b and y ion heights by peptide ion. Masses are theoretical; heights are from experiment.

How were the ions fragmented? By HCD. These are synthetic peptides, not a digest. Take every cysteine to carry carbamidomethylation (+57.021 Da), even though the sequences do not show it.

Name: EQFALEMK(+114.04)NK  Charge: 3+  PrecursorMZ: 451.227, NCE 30
    147.113 ; intensité 1600 y1+
    258.108 ; intensité 2600 b2+
    261.156 ; intensité 5600 y2+
    317.671 ; intensité 800 y4++
    382.192 ; intensité 200 y5++
    405.177 ; intensité 2099 b3+
    438.734 ; intensité 1000 y6++
    474.253 ; intensité 400 y7++
    476.214 ; intensité 2700 b4+
    503.294 ; intensité 7797 y3+
    547.787 ; intensité 500 y8++
    634.334 ; intensité 9999 y4+
    718.341 ; intensité 500 b6+
    763.377 ; intensité 6699 y5+
    876.461 ; intensité 2800 y6+
    947.498 ; intensité 1100 y7+

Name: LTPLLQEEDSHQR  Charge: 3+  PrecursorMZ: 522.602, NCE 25
    215.139 ; intensité 1445 b2+
    264.138 ; intensité 361 y4++
    303.178 ; intensité 120 y2+
    514.723 ; intensité 361 y8++
    527.268 ; intensité 120 y4+
    571.265 ; intensité 1807 y9++
    627.807 ; intensité 723 y10++
    642.295 ; intensité 241 y5+
    676.334 ; intensité 9999 y11++
    726.857 ; intensité 361 y12++
    771.338 ; intensité 241 y6+
    900.381 ; intensité 361 y7+
    1028.439 ; intensité 361 y8+
    1141.523 ; intensité 241 y9+

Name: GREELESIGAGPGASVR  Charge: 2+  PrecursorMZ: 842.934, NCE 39
    175.119 ; intensité 8998 y1+
    214.130 ; intensité 2300 b2+
    274.187 ; intensité 1200 y2+
    343.172 ; intensité 1300 b3+
    361.219 ; intensité 900 y3+
    432.257 ; intensité 600 y4+
    472.215 ; intensité 3501 b4+
    489.278 ; intensité 400 y5+
    521.762 ; intensité 300 b10++
    550.273 ; intensité 500 b11++
    585.299 ; intensité 900 b5+
    586.331 ; intensité 2400 y6+
    627.310 ; intensité 300 b13++
    643.352 ; intensité 3701 y7+
    714.342 ; intensité 3601 b6+
    736.373 ; intensité 300 y15++
    771.411 ; intensité 9501 y9+
    801.374 ; intensité 2300 b7+
    814.424 ; intensité 400 y16++
    884.495 ; intensité 3200 y10+
    914.458 ; intensité 1300 b8+
    971.527 ; intensité 9999 y11+
    1042.516 ; intensité 2300 b10+
    1099.538 ; intensité 5698 b11+
    1100.569 ; intensité 5898 y12+
    1213.654 ; intensité 4199 y13+
    1253.612 ; intensité 1200 b13+
    1324.649 ; intensité 1200 b14+
    1342.696 ; intensité 1800 y14+
    1411.681 ; intensité 900 b15+
    1471.739 ; intensité 2199 y15+
    1510.750 ; intensité 300 b16+

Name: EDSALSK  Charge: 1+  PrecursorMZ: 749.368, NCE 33
    147.113 ; intensité 2400 y1+
    234.145 ; intensité 9999 y2+
    245.077 ; intensité 1800 b2+
    332.109 ; intensité 4799 b3+
    347.229 ; intensité 5898 y3+
    403.146 ; intensité 6699 b4+
    418.266 ; intensité 1999 y4+
    505.298 ; intensité 5400 y5+
    516.230 ; intensité 1899 b5+
    603.262 ; intensité 600 b6+
    620.325 ; intensité 800 y6+

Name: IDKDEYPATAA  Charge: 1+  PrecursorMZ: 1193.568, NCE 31
    262.140 ; intensité 1100 y3+
    430.230 ; intensité 9301 y5+
    472.240 ; intensité 3601 b4+
    593.293 ; intensité 4099 y6+
    601.283 ; intensité 4699 b5+
    764.346 ; intensité 9999 b6+
    861.399 ; intensité 1300 b7+
    965.457 ; intensité 1000 y9+
    1033.484 ; intensité 1700 b9+
    1104.521 ; intensité 1300 b10+

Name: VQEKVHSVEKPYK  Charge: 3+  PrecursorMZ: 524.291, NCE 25
    228.134 ; intensité 2500 b2+
    485.272 ; intensité 1250 b4+
    672.370 ; intensité 9999 y11++
    736.399 ; intensité 3750 y12++

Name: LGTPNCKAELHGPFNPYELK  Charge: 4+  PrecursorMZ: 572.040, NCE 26
    147.113 ; intensité 833 y1+
    171.113 ; intensité 1999 b2+
    260.197 ; intensité 1666 y2+
    272.160 ; intensité 666 b3+
    325.181 ; intensité 1666 y5++
    389.239 ; intensité 167 y3+
    532.774 ; intensité 833 y9++
    552.303 ; intensité 500 y4+
    601.304 ; intensité 333 y10++
    632.974 ; intensité 167 b17+++
    649.356 ; intensité 2167 y5+
    657.846 ; intensité 666 y11++
    672.000 ; intensité 9667 y17+++
    705.682 ; intensité 3999 y18+++
    713.682 ; intensité 167 b19+++
    724.690 ; intensité 9999 y19+++
    757.886 ; intensité 833 y13++
    761.877 ; intensité 333 b14++
    763.398 ; intensité 500 y6+
    818.899 ; intensité 1166 b15++
    958.970 ; intensité 333 y16++
    1007.520 ; intensité 1000 y8+
    1064.541 ; intensité 1000 y9+

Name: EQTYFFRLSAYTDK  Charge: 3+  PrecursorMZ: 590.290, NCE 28
    147.113 ; intensité 1899 y1+
    258.108 ; intensité 700 b2+
    262.140 ; intensité 700 y2+
    359.156 ; intensité 200 b3+
    363.187 ; intensité 600 y3+
    477.256 ; intensité 800 y8++
    550.790 ; intensité 4399 y9++
    597.288 ; intensité 500 y5+
    624.325 ; intensité 9999 y10++
    684.320 ; intensité 500 y6+
    705.856 ; intensité 4799 y11++
    756.380 ; intensité 7201 y12++
    797.404 ; intensité 300 y7+
    820.409 ; intensité 200 y13++

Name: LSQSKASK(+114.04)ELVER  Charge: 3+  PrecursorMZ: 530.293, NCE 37
    175.119 ; intensité 4099 y1+
    201.123 ; intensité 1800 b2+
    304.162 ; intensité 2199 y2+
    308.177 ; intensité 200 b6++
    329.182 ; intensité 200 b3+
    403.230 ; intensité 3701 y3+
    416.214 ; intensité 200 b4+
    444.251 ; intensité 200 y6++
    487.767 ; intensité 300 y7++
    516.314 ; intensité 5097 y4+
    523.285 ; intensité 300 y8++
    587.333 ; intensité 2700 y9++
    615.346 ; intensité 400 b6+
    630.849 ; intensité 4299 y10++
    645.357 ; intensité 5698 y5+
    694.878 ; intensité 300 y11++
    702.378 ; intensité 400 b7+
    738.394 ; intensité 5200 y12++
    887.495 ; intensité 1899 y6+
    974.527 ; intensité 6498 y7+
    1045.564 ; intensité 9999 y8+
    1173.659 ; intensité 1400 y9+
    1260.691 ; intensité 2300 y10+